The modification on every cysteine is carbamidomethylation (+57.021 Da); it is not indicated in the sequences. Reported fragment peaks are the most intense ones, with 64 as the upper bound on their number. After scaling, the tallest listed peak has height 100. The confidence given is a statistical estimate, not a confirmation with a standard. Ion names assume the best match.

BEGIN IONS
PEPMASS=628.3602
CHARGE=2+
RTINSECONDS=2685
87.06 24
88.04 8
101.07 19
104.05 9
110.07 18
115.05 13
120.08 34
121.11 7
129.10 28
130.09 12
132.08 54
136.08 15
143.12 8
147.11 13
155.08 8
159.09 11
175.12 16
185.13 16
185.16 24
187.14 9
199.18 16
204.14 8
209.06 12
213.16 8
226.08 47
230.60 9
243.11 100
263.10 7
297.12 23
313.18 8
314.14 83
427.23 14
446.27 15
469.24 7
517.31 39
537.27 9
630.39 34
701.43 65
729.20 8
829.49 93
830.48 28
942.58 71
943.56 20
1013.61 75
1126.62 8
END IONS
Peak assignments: 175.12 (y1 +R), 446.27 (y4 +SAL), 517.31 (y5 +A), 630.39 (y6 +I), 701.43 (y7 +A), 829.49 (y8 +Q), 942.58 (y9 +L), 1013.61 (y10 +A), 243.11 (b2 +NQ), 314.14 (b3 +A), 427.23 (b4 +L), 226.08 (b2-NH3), 297.12 (b3-NH3), 87.06 (a1), 185.13 (int. AL), 101.07 (Q immonium)
Likeliest peptide: NQALQAIASALR
Assignment confidence: near certain, 99%
Next best: none found
Chemical formula: C53H94N18O17
Monoisotopic mass: 1254.7044 Da
Error: +1.1 ppm
Bonds covered: 8 of 11
Measured neutral mass: 1254.706 Da

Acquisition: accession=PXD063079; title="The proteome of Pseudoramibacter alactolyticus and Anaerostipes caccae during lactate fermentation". The study's record names Anaerostipes caccae and Pseudoramibacter alactolyticus. Sample conditions: material: cells; time: mid-exponential phase. The protein sample was treated with trypsin for digestion. The peptide ions were fragmented by HCD; the mass spectrometer was Q Exactive.